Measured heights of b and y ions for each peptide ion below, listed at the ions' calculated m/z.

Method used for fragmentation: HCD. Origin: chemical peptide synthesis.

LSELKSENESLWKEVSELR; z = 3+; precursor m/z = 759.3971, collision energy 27
201.123 [20] b2
288.203 [40] y2
330.166 [40] b3
443.250 [20] b4
523.785 [20] y8(2+)
603.346 [40] y5
623.843 [20] y10(2+)
732.389 [60] y6
853.423 [100] y14(2+)
860.484 [40] y7
917.471 [60] y15(2+)
974.013 [20] y16(2+)
1046.563 [20] y8

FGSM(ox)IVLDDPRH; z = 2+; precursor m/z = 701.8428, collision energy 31
156.077 [7] y1
205.097 [3] b2
292.129 [4] b3
409.231 [100] y3
439.165 [12] b4
524.258 [16] y4
552.249 [8] b5
556.282 [2] y9(2+)
599.798 [2] y10(2+)
628.309 [2] y11(2+)
639.284 [8] y5
651.317 [6] b6
752.369 [23] y6
764.401 [2] b7
851.437 [24] y7
879.428 [1] b8
964.521 [12] y8
994.455 [3] b9

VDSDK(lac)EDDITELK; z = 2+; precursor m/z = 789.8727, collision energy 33
147.113 [29] y1
215.103 [56] b2
260.197 [44] y2
302.135 [10] b3
389.239 [16] y3
417.162 [7] b4
490.287 [55] y4
581.796 [16] y9(2+)
603.371 [26] y5
617.278 [3] b5
718.398 [20] y6
833.425 [70] y7
962.468 [100] y8
976.374 [3] b8
1162.584 [37] y9
1277.611 [21] y10
1364.643 [21] y11
1479.670 [19] y12

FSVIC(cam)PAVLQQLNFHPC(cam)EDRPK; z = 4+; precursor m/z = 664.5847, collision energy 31
147.113 [2] y1
235.108 [14] b2
244.166 [5] y2
334.176 [10] b3
400.267 [17] y3
447.260 [11] b4
451.213 [16] y7(2+)
515.294 [8] y4
519.743 [11] y8(2+)
593.277 [11] y9(2+)
594.630 [3] y14(3+)
607.291 [33] b5
644.336 [3] y5
650.299 [35] y10(2+)
683.683 [15] y17(3+)
704.344 [6] b6
706.841 [66] y11(2+)
737.026 [8] y18(3+)
770.870 [55] y12(2+)
775.381 [37] b7
804.367 [5] y6
834.899 [55] y13(2+)
874.449 [32] b8
891.441 [59] y14(2+)
901.420 [100] y7
940.975 [20] y15(2+)
976.494 [7] y16(2+)
987.533 [4] b9
1025.020 [19] y17(2+)
1038.479 [20] y8
1105.036 [2] y18(2+)
1115.592 [2] b10
1185.547 [7] y9
1299.590 [7] y10
1412.674 [3] y11
1540.733 [2] y12

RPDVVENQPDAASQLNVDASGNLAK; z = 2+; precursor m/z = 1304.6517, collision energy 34
147.113 [28] y1
254.161 [60] b2
331.234 [35] y3
369.188 [79] b3
445.277 [27] y4
468.257 [27] b4
502.298 [61] y5
567.325 [40] b5
589.330 [50] y6
660.367 [59] y7
696.367 [37] b6
754.360 [23] b14(2+)
775.394 [56] y8
810.410 [44] b7
938.469 [98] b8
988.506 [41] y10
1150.549 [100] b10
1221.586 [26] b11
1292.623 [37] b12
1458.755 [30] y15
1507.714 [50] b14
1620.798 [34] b15
1948.936 [31] b18

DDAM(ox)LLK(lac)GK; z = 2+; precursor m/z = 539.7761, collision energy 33
147.113 [22] y1
204.134 [57] y2
231.061 [70] b2
302.098 [59] b3
389.231 [7] y6(2+)
404.250 [95] y3
424.749 [5] y7(2+)
449.134 [32] b4
517.334 [79] y4
562.218 [11] b5
630.419 [100] y5
675.302 [2] b6
777.454 [36] y6
848.491 [14] y7

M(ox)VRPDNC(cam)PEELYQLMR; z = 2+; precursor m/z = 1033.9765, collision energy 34
175.119 [100] y1
247.111 [15] b2
403.212 [18] b3
615.292 [32] b5
710.365 [15] y5
729.335 [11] b6
823.449 [22] y6
952.492 [28] y7
1178.587 [48] y9